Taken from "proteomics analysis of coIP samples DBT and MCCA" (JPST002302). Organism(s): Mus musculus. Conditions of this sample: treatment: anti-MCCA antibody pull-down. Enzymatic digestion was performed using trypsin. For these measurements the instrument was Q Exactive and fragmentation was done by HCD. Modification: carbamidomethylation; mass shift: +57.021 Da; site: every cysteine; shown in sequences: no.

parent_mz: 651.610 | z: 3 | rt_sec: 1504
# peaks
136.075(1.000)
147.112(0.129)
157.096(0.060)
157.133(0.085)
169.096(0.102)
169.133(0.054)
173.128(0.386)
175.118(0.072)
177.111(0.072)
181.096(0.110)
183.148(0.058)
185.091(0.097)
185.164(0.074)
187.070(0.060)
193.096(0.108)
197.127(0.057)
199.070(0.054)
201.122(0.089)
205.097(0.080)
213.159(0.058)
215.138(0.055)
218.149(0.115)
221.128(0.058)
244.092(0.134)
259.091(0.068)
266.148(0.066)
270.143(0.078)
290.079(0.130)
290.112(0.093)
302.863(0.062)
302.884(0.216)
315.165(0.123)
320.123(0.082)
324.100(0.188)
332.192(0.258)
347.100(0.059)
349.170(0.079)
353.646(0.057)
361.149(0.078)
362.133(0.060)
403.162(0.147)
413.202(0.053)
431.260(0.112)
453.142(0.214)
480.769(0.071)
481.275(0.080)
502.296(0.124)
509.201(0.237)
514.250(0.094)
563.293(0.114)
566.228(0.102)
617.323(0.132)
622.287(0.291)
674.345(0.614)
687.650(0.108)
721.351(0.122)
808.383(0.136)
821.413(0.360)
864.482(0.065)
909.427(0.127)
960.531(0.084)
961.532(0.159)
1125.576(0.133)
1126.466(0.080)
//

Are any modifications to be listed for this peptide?
Modifications to report: none.

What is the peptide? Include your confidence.
YCELCADGYFGDAVNAK (confidence 0.99)

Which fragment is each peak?
136.075 (imm. Y); 147.112 (y1); 187.070 (int AD); 201.122 (y2-NH3); 205.097 (int FG); 218.149 (y2); 244.092 (int ADG); 290.079 (int CE); 315.165 (y3-NH3); 320.123 (int FGD); 324.100 (b2); 332.192 (y3); 347.100 (int CAD); 403.162 (int CEL); 431.260 (y4); 453.142 (b3); 502.296 (y5); 566.228 (b4); 617.323 (y6); 674.345 (y7); 821.413 (y8)

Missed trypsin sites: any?
Missed sites: 0.

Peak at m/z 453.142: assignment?
The identity of the m/z 453.142 peak is b3: the first 3 residues (YCE), charge 1+.